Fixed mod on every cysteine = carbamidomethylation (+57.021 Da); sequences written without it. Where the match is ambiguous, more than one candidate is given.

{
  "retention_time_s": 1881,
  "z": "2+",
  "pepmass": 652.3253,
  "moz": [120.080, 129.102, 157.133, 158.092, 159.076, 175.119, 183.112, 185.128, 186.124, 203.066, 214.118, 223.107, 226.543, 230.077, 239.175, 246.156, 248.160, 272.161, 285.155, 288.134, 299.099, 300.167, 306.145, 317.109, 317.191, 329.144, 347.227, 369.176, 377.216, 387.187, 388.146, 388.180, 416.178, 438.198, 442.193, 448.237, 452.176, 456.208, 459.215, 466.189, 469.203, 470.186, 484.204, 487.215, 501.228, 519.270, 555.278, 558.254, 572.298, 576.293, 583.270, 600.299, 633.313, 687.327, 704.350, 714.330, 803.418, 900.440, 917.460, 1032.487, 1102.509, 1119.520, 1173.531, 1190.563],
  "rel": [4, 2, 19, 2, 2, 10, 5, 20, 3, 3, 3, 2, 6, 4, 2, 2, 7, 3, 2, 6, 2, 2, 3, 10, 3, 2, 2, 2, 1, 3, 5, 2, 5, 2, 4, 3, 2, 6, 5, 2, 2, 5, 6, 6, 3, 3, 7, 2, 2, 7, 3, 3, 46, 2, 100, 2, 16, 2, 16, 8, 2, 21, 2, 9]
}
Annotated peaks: y1 = 175.12; y2 = 246.16; y3 = 317.19; y4 = 448.24; y5 = 519.27; y6 = 576.29; y7 = 633.31; y8 = 704.35; y9 = 803.42; y10 = 917.46; y11 = 1032.49; y12 = 1119.52; y13 = 1190.56; b2 = 185.13; b3 = 272.16; b4 = 387.19; b5 = 501.23; b6 = 600.30; y1-NH3 = 158.09; y3-NH3 = 300.17; y8-NH3 = 687.33; y10-NH3 = 900.44; y13-NH3 = 1173.53; b4-H2O = 369.18; b5-NH3 = 484.20; b6-NH3 = 583.27; a2 = 157.13; internal AS = 159.08; internal NV-CO = 186.12; internal SD = 203.07; internal NV = 214.12; internal DN = 230.08; internal NVA = 285.16; internal SDN-H2O = 299.10; internal SDN = 317.11; internal DNV = 329.14; internal ASDN = 388.15; internal SDNV = 416.18
Candidates:
* IASDNVAGGAMAAR, firm, 99%
Modified residues: none
Theoretical neutral mass: 1302.6350 Da
Matched intensity: 80%
From protein: Monosaccharide ABC transporter substrate-binding protein, CUT2 family (Ferpe_0154, H9U9W4)
Peptide ends: one end was not made by the enzyme
Residues the ladder does not order: none

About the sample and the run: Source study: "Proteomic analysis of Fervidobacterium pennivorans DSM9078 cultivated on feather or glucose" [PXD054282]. The sample analysed here came from Fervidobacterium pennivorans DSM 9078. Experimental condition: strain: DSM 9078; genome: CP003260. Enzyme used for proteolysis: trypsin. The peptides were measured on Orbitrap Exploris 480.